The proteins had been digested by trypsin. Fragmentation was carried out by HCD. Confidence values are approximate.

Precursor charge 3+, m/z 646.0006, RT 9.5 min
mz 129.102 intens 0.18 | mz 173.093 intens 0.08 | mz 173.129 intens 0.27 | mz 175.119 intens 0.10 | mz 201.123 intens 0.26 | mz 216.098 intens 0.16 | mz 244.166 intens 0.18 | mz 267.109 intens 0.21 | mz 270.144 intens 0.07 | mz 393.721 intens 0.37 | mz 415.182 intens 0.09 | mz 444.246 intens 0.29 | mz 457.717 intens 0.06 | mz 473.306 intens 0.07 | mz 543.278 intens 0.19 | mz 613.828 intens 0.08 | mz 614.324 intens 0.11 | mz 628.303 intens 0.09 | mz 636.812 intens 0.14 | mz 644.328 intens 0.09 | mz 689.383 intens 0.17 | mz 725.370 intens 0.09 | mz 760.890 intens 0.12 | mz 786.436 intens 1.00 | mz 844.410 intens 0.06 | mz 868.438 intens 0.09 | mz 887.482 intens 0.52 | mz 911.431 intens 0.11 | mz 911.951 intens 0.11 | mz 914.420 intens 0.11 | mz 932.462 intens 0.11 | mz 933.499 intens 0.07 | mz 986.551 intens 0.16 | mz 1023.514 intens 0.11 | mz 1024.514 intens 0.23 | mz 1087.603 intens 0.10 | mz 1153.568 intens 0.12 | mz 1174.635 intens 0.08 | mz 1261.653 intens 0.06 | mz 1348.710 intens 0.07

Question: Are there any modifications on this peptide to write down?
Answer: None to report.

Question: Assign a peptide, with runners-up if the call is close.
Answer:
1. LSSQATSSSTVTPSETKPK - high, 99%

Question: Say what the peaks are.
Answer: 129.102 (y1-H2O), 173.093 (internal AT), 173.129 (a2), 201.123 (b2), 216.098 (internal SQ), 244.166 (y2), 270.144 (b3-H2O), 393.721 (y7++), 415.182 (internal TPSE), 444.246 (y8++), 473.306 (y4), 543.278 (internal PSETK), 689.383 (y6), 725.370 (y14++), 760.890 (y15++), 786.436 (y7), 868.438 (y17++), 887.482 (y8), 911.951 (y18++), 986.551 (y9), 1087.603 (y10), 1174.635 (y11), 1261.653 (y12), 1348.710 (y13)

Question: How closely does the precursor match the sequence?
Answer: Computed m/z 646.0005, giving +0.2 ppm error.

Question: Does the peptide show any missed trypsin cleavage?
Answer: It has none.

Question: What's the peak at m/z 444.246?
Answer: For m/z 444.246, the assignment is y8++: the last 8 residues (TPSETKPK), charge 2+.